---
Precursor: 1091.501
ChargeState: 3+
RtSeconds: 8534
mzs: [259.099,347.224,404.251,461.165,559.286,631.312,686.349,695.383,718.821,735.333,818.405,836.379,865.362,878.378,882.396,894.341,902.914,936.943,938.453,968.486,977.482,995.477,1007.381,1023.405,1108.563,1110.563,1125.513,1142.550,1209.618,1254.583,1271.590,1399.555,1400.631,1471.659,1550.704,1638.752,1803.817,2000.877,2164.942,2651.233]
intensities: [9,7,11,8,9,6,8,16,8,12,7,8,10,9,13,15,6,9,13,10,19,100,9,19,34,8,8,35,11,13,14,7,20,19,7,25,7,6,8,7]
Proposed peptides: {"SGTIFDNFLITNDEAYAEEFGNETW(kyn)GVTK": "85%", "something unlisted": "15%"}
Mods: oxidation to kynurenine on W25; Matched intensity: 69%; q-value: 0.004; Taxon: Homo sapiens; Order taken from the database: S1-N7, N12-A15, F20-G21, N22-E23, T24-W25, V27-K29
Assigned peaks: 347.224 y3, 404.251 y4, 695.383 y6, 735.333 b7, 865.362 b8-17, 882.396 b8, 938.453 y8, 977.482 b9-18, 995.477 b9, 1108.563 b10, 1125.513 y10-17, 1142.550 y10, 1209.618 b11, 1254.583 y11-17, 1271.590 y11, 1400.631 y12, 1471.659 y13, 1550.704 b14-17, 1638.752 b15, 2164.942 y19

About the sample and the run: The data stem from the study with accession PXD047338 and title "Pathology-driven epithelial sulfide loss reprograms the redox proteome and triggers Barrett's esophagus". The sample comes from Homo sapiens. Sample details: material: esophageal biopsy. The protease used was trypsin. The experiment used timsTOF Pro 2 as its mass spectrometer.